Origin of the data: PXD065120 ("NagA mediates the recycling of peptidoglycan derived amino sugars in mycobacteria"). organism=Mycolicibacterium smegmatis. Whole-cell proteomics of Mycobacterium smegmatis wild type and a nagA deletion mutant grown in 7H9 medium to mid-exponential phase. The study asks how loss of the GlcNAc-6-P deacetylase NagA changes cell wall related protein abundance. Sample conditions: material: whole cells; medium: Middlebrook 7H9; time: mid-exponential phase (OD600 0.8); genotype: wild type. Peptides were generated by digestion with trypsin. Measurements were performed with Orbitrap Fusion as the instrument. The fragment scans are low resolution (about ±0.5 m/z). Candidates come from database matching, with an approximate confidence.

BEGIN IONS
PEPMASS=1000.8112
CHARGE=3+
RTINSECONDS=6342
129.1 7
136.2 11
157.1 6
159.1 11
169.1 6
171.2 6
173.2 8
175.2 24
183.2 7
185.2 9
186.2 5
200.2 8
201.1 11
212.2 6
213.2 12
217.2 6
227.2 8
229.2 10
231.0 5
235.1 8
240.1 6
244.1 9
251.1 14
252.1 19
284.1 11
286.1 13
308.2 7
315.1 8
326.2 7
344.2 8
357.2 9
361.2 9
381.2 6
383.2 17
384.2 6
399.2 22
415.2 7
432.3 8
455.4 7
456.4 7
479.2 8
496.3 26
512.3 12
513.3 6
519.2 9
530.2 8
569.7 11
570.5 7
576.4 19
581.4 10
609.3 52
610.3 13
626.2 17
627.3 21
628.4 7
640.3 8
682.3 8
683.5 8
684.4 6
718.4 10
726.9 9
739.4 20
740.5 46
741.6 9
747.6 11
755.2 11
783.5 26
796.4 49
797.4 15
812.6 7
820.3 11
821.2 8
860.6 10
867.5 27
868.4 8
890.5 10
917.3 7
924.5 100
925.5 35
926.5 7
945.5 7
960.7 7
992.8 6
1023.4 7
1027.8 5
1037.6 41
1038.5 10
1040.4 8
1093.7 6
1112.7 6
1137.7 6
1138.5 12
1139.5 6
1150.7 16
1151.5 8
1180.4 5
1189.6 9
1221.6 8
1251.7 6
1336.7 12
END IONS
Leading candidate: NHMIIMPDADLDQAVDALIGAGYGSAGER - 99%
Modified residues: none
Chemical formula: C127H202N36O44S2
Theoretical neutral mass: 2999.4117 Da
Error: +0.0 ppm
Cleavages seen: 21 of 28
Measured neutral mass: 2999.412 Da
Assignments: 136.2 is imm Y, 157.1 is y_1-18, 175.2 is y_1, 235.1 is b_2-17, 252.1 is b_2, 286.1 is y_2-18, 361.2 is y_3, 383.2 is b_3, 384.2 is b_3 iso1, 415.2 is y_4-17, 432.3 is y_4, 479.2 is b_4-17, 496.3 is b_4, 512.3 is b_9^2, 519.2 is y_5 or y_11^2, 576.4 is y_6, 581.4 is a_5, 609.3 is b_5, 610.3 is b_5 iso1, 718.4 is y_15^2, 739.4 is y_7, 740.5 is b_6, 741.6 is b_6 iso1, 783.5 is b_14^2, 796.4 is y_8, 797.4 is y_8 iso1, 867.5 is y_9, 868.4 is y_9 iso1, 890.5 is b_16^2, 924.5 is y_10, 925.5 is y_10 iso1, 1037.6 is y_11, 1038.5 is y_11 iso1, 1138.5 is b_10, 1139.5 is b_10 iso1, 1150.7 is y_12, 1151.5 is y_12 iso1, 1221.6 is y_13, 1251.7 is b_11, 1336.7 is y_14